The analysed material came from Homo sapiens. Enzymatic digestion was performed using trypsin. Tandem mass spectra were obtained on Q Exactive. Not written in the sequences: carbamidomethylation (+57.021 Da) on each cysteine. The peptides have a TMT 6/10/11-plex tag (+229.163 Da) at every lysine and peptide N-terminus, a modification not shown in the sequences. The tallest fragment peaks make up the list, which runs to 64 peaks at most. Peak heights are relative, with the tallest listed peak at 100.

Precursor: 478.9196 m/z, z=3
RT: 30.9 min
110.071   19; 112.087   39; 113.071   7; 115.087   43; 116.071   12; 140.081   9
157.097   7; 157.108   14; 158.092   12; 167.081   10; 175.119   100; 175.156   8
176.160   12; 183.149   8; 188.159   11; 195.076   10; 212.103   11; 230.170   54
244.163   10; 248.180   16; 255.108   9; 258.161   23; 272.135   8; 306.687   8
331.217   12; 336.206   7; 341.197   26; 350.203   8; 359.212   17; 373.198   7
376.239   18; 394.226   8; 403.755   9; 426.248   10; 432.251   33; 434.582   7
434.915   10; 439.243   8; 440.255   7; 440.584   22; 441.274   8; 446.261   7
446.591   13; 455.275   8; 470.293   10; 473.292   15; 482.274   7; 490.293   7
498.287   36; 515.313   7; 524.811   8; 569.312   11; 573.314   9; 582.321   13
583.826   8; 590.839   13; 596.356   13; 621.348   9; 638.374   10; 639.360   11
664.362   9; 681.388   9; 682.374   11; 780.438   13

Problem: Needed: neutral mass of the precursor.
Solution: From (m/z − 1.00728) × 3 we get 1433.737 Da.

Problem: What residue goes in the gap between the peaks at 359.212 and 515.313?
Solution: The separation is 156.101, consistent with arginine (R) at residue mass 156.101.

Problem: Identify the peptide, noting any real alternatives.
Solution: ERPS[Phospho]PIRDR (secure, 99%)

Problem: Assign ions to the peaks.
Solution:
y1 175.119
cleaved tag 230.170
R-NH3 immonium 112.087
b2-NH3 498.287
b4-H3PO4^2 341.197
b2^2 258.161
b1 359.212
y1-H2O 157.108
a1 331.217
y1-NH3 158.092
y5-NH3 639.360
y5-H2O 638.374
b4-H3PO4 681.388
b3^2 306.687
y2-H2O 272.135
internal PIRD 482.274
p-H3PO4^3 446.261
b2 515.313

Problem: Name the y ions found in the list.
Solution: y1.

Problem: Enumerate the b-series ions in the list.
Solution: b1, b2 and b3.

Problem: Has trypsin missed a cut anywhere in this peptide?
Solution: The sequence shows 1: after R7.